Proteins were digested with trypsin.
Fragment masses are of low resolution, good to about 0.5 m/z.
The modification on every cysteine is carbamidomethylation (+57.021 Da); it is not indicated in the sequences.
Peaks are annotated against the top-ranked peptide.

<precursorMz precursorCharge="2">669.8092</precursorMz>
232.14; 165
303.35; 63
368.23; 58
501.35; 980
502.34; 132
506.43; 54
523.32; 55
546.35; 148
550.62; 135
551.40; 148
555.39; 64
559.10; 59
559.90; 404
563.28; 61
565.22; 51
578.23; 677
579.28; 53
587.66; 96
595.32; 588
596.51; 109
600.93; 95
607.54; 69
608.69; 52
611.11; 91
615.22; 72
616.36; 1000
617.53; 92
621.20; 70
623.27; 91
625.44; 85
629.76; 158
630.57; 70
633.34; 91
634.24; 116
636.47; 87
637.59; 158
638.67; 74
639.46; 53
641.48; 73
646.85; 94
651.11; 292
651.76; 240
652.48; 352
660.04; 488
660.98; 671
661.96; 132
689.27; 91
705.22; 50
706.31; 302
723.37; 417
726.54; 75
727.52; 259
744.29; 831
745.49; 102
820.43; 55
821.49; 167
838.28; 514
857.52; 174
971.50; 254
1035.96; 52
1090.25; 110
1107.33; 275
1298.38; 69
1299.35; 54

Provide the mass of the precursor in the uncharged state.
A neutral mass of 1337.604 Da follows from (m/z − 1.00728) × 2.

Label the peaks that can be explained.
y6+ = 616.36, y5+ = 501.35, y7+ = 744.29, b5-NH3+ = 578.23, precursor-H2O++ = 660.98, b5+ = 595.32, b7+ = 838.28, b6+ = 723.37, y10++ = 559.90, b6-NH3+ = 706.31, y9+ = 971.50, y8+ = 857.52, y2+ = 232.14, y5+ isotope = 502.34, b5+ isotope = 596.51, y7+ isotope = 745.49, y6+ isotope = 617.53, y11++ = 641.48, y3+ = 303.35, b3+ = 368.23, b7-H2O+ = 820.43, b5-NH3+ isotope = 579.28, b6-H2O+ = 705.22

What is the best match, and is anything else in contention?
GYM(ox)NLQDPTAGR (99%)